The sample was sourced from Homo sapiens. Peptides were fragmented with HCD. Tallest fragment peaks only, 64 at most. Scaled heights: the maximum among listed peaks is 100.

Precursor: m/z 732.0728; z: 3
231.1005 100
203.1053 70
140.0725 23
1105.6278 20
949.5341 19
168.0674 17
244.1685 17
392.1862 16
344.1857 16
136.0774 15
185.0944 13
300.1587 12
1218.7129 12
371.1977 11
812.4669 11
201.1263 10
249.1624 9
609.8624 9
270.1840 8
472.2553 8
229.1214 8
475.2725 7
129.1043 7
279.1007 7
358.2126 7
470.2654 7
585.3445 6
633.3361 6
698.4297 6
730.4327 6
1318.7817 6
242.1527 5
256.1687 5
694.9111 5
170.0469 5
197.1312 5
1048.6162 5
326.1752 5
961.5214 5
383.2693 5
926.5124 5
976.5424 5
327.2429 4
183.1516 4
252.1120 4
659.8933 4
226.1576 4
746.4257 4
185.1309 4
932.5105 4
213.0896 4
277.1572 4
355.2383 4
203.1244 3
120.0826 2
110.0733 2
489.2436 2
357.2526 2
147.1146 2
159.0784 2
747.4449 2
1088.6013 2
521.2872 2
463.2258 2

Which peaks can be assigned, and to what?
y1 +K 147.11
y2 +P 244.17
y3 +N 358.21
y4 +N 472.26
y5 +L 585.34
y6 +L 698.43
y7 +N 812.47
y8 +H 949.53
y8++ 475.27
y10 +GV 1105.63
y11 +L 1218.71
y11++ 609.86
y13++ +AV 694.91
y14++ +A 730.43
b2 +TE 231.10
b3 +L 344.19
y1-H2O 129.10
y2-H2O 226.16
y8-NH3 932.51
y10-NH3 1088.60
b2-H2O 213.09
b3-H2O 326.18
b4-H2O 489.24
a2 203.11
int LA 185.13
int DL-CO 201.13
int DL 229.12
int AAV 242.15
int LY-CO 249.16
int HN 252.11
int LAA 256.17
int VLG 270.18
int LY 277.16
int YD 279.10
int DLA 300.16
int LAAV 355.24
int DLAA 371.20
int LYD 392.19
int YDLA 463.23
immonium H 110.07
immonium Y 136.08

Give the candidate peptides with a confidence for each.
TELYDLAAVLGVHNLLNNPK (prob. 99%)

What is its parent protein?
Tropomodulin-2 (TMOD2, Q9NZR1), residues 129 to 148.

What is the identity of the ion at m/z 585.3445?
The annotation at m/z 585.3445 is y5, which stands for the last 5 residues (LNNPK), charge 1+.